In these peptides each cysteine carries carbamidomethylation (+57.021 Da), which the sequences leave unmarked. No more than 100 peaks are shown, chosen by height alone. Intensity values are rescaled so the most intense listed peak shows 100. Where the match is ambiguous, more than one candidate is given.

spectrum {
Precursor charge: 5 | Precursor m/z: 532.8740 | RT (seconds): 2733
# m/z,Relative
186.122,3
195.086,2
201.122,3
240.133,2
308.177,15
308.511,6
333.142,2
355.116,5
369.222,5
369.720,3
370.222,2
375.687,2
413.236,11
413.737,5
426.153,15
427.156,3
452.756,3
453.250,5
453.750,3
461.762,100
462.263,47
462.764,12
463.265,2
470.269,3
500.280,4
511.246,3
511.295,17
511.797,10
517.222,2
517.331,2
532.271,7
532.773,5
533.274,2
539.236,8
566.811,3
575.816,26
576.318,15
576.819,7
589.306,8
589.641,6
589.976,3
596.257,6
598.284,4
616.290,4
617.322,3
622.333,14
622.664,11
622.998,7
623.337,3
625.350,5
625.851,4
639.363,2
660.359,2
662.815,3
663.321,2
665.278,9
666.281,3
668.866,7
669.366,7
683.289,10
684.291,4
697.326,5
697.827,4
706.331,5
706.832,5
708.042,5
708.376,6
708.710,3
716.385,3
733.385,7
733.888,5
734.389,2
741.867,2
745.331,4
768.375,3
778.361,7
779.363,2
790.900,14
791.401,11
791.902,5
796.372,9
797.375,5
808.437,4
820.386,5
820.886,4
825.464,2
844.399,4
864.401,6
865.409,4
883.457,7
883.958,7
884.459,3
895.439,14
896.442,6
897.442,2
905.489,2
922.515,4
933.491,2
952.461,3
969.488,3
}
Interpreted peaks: 461.762 y9++, 462.263 y9++ iso1, 575.816 y11++, 511.295 y10++, 308.177 y9+++, 576.318 y11++ iso1, 426.153 b4, 790.900 y15++, 895.439 b9, 622.333 y18+++, 462.764 y9++ iso2, 413.236 y8++, 622.664 y18+++ iso1, 791.401 y15++ iso1, 683.289 b7, 511.797 y10++ iso1, 665.278 b7-H2O, 796.372 b8, 539.236 b5, 589.306 y17+++, 883.457 y17++, 883.958 y17++ iso1, 622.998 y18+++ iso2, 778.361 b8-H2O, 668.866 y13++, 576.819 y11++ iso2, 733.385 y14++, 669.366 y13++ iso1, 596.257 b6, 708.376 y21+++ iso1, 896.442 b9 iso1, 589.641 y17+++ iso1, 308.511 y9+++ iso1, 791.902 y15++ iso2, 697.326 b14-H2O++, 706.331 b14++, 453.250 y9-NH3++, 733.888 y14++ iso1, 797.375 b8 iso1, 355.116 b3, 369.222 y3, 708.042 y21+++, 820.386 b16++, 625.350 y12++, 706.832 b14++ iso1, 413.737 y8++ iso1, 820.886 b16++ iso1, 697.827 b14-H2O++ iso1, 922.515 y9, 684.291 b7 iso1, 625.851 y12++ iso1, 808.437 y8-NH3, 623.337 y18+++ iso3, 952.461 b10, 662.815 b13++, 666.281 b7-H2O iso1, 884.459 y17++ iso2, 452.756 y9-H2O++, 427.156 b4 iso1, 708.710 y21+++ iso2, 589.976 y17+++ iso2, 566.811 y11-H2O++, 453.750 y9-NH3++ iso1, 768.375 a8, 186.122 GK internal, 201.122 SI internal, 333.142 b7-H2O++, 660.359 y13-NH3++, 734.389 y14++ iso2, 779.363 b8-H2O iso1, 195.086 b2, 897.442 b9 iso2, 639.363 y6, 663.321 b13++ iso1, 905.489 y9-NH3, 463.265 y9++ iso3, 370.222 y3 iso1, 825.464 y8
Possible identities:
* HGCALGSIVGKDESVEVPSVGGRPPR - 0.99
Chemical formula: C112H186N36O37S
Explained intensity: 89%
Backbone bonds with an ion: 19 of 25
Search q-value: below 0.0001
Order taken from the database: H1-G2, S19-V20, G21-R23, P24-R26

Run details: Enzyme used for proteolysis: trypsin. MS/MS on Orbitrap Fusion Lumos, fragmentation by HCD.